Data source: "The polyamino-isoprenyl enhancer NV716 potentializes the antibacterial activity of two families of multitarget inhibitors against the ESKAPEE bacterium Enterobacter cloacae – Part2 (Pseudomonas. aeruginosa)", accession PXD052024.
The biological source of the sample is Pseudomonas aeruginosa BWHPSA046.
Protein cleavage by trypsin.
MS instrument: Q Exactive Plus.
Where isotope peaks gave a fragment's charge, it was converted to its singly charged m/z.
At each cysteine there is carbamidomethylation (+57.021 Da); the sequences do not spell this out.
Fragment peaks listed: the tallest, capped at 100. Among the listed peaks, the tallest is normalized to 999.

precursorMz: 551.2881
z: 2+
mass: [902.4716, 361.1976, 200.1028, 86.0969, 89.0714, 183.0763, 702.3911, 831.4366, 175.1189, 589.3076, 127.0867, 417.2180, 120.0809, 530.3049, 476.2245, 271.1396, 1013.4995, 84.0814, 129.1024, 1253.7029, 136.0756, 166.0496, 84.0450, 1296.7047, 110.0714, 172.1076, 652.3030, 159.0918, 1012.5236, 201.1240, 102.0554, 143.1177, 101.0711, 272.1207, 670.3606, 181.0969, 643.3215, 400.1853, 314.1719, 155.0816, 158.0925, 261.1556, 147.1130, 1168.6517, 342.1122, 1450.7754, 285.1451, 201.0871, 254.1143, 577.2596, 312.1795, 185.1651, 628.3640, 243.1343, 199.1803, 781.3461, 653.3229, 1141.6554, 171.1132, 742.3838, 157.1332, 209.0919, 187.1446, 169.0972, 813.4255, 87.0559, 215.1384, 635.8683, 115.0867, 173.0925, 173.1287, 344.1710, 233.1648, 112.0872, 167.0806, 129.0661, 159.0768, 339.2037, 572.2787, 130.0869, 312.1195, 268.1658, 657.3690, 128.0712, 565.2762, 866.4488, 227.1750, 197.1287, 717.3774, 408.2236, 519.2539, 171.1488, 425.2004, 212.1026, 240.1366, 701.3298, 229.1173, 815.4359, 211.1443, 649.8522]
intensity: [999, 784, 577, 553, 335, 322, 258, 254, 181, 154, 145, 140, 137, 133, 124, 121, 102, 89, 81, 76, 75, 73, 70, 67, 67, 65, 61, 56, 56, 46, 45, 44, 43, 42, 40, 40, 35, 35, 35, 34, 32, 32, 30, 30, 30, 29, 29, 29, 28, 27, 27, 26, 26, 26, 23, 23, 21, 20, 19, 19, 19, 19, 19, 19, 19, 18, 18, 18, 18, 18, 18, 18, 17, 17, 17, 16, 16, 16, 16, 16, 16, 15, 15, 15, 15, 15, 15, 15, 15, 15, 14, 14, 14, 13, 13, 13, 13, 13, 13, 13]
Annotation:
y1 +R: 175.1189
y2 +W: 361.1976
y3 +D: 476.2245
y4 +L: 589.3076
y5 +L: 702.3911
y6 +E: 831.4366
y7 +A: 902.4716
b2 +AQ: 200.1028
b3 +A: 271.1396
b4 +E: 400.1853
y1-NH3: 158.0925
y2-NH3: 344.1710
y4-NH3: 572.2787
y6-H2O: 813.4255
y8-H2O: 1012.5236
y8-NH3: 1013.4995
b2-NH3: 183.0763
b3-NH3: 254.1143
a2: 172.1076
AE-CO internal: 173.0925
LL-CO internal: 199.1803
AE internal: 201.0871
LD-CO internal: 201.1240
EL-CO internal: 215.1384
LL internal: 227.1750
LD internal: 229.1173
EL internal: 243.1343
AEL internal: 314.1719
imm E-H2O: 84.0450
imm L/I: 86.0969
imm Q: 101.0711
imm E: 102.0554
imm R-NH3: 112.0872
imm W: 159.0918
Sequence: AQAELLDWR
Confidence: secure, 99%
Formula: C49H76N14O15; Error: +0.2 ppm; Cleavages seen: 7 of 8; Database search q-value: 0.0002; Source protein: Phosphoserine aminotransferase (serC, Q9HZ66); Position in protein: 23-31; Measured neutral mass: 1100.562 Da; Residues whose order the peaks leave open: A1-Q2